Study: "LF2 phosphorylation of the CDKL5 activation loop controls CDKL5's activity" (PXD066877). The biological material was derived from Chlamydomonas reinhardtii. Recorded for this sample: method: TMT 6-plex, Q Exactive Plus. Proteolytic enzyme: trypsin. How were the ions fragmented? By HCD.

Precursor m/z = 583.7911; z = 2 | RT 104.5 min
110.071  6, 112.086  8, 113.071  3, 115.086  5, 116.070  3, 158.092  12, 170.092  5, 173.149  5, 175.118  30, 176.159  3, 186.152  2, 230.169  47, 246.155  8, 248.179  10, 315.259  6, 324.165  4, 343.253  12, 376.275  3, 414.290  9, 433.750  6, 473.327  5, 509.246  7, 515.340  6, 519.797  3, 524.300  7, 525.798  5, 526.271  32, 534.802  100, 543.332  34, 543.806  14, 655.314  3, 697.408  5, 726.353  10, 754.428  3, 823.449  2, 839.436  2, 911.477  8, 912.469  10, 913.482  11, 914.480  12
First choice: [+229.1629]-LAEPGGS[+79.9663]AR
ID confidence: 99%
Chemical formula: C43[13C]4H81N13[15N]O18P
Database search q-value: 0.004
Source protein: Cyclic nucleotide-binding domain-containing protein (CHLRE_02g098750v5, A0A2K3E228)
Residues: 497-505
Organism: Chlamydomonas reinhardtii
Measured neutral mass: 1165.568 Da
Residues whose order the peaks leave open: P4-G5
Labelled peaks:
112.09	imm(R-NH3)
158.09	y_1-NH3
175.12	y_1
230.17	cleaved tag
246.16	y_2
315.26	a_1
343.25	b_1
414.29	b_2
515.34	a_3
526.27	y_6-H3PO4
534.80	prec-H3PO4(2+)
543.33	b_3
655.31	y_7-H3PO4
697.41	b_5
726.35	y_8-H3PO4
754.43	b_6
823.45	b_7-H3PO4